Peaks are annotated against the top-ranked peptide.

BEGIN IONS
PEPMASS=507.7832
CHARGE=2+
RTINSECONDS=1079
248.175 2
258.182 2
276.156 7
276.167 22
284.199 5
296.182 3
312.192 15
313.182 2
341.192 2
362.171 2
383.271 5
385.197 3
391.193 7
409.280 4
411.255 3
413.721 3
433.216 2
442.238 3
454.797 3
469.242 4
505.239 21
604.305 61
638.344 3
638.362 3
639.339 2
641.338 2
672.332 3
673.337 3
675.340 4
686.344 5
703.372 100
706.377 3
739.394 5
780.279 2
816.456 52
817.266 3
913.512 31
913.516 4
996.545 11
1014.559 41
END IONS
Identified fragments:
276.167: y2 +TR
391.193: y3 +D
505.239: y4 +N
604.305: y5 +V
703.372: y6 +V
816.456: y7 +I
913.512: y8 +P
312.192: b3 +TPI
739.394: b7
686.344: y6-NH3
284.199: a3
1014.559: precursor
409.280: int. PIVV
Top candidate: TPIVVNDTR, 99%
PTMs: none | Chemical formula: C43H75N13O15 | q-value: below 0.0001 | Taxon: Brucella abortus | Order taken from the database: T8-R9

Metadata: Sample organism: Brucella abortus. Proteins were cut into peptides with trypsin. MS used: timsTOF Pro.